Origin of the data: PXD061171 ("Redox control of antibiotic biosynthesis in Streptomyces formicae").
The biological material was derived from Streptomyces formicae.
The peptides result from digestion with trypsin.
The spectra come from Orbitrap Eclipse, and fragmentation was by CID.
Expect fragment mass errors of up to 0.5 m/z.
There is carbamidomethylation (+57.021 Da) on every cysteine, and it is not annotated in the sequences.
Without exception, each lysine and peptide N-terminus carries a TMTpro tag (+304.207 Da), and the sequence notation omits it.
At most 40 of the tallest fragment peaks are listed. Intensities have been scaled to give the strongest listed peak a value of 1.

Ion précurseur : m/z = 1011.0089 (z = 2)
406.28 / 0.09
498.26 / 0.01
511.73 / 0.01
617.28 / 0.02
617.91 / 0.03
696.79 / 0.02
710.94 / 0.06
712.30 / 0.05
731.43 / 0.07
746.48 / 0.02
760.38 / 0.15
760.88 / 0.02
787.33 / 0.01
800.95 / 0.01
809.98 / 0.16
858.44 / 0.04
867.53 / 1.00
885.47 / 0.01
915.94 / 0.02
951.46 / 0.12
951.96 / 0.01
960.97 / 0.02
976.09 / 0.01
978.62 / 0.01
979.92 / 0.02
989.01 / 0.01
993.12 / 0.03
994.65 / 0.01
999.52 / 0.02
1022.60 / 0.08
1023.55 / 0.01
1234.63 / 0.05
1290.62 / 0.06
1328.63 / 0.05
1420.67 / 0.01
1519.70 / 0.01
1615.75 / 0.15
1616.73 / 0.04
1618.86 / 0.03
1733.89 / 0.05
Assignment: TPPMPGHPDWVVDPAT
Posterior probability: 0.99
Chemical formula: C86[13C]7H138N20[15N]2O26S; Theoretical neutral mass: 2020.0049 Da; Error: -0.8 ppm; Explained intensity: 81%; Backbone bonds with an ion: 11 of 15; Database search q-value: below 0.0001; Organism: Streptomyces formicae; Precursor neutral mass: 2020.003 Da; Residues the ladder does not order: P2-M4, P5-G6, P8-D9
Fragment assignments:
406.28 / 0.09 (b1)
498.26 / 0.01 (unknown)
511.73 / 0.01 (unknown)
617.28 / 0.02 (unknown)
617.91 / 0.03 (b9++)
696.79 / 0.02 (unknown)
710.94 / 0.06 (b10++)
712.30 / 0.05 (unknown)
731.43 / 0.07 (b4)
746.48 / 0.02 (unknown)
760.38 / 0.15 (unknown)
760.88 / 0.02 (unknown)
787.33 / 0.01 (y7)
800.95 / 0.01 (unknown)
809.98 / 0.16 (b12++)
858.44 / 0.04 (b13-H2O++)
867.53 / 1.00 (b6-H2O)
885.47 / 0.01 (b6)
915.94 / 0.02 (b14++)
951.46 / 0.12 (b15++)
951.96 / 0.01 (unknown)
960.97 / 0.02 (unknown)
976.09 / 0.01 (unknown)
978.62 / 0.01 (unknown)
979.92 / 0.02 (unknown)
989.01 / 0.01 (unknown)
993.12 / 0.03 (unknown)
994.65 / 0.01 (unknown)
999.52 / 0.02 (y9)
1022.60 / 0.08 (b7)
1023.55 / 0.01 (b7 iso1)
1234.63 / 0.05 (b9)
1290.62 / 0.06 (y12)
1328.63 / 0.05 (unknown)
1420.67 / 0.01 (b10)
1519.70 / 0.01 (b11)
1615.75 / 0.15 (y15)
1616.73 / 0.04 (y15 iso1)
1618.86 / 0.03 (b12)
1733.89 / 0.05 (b13)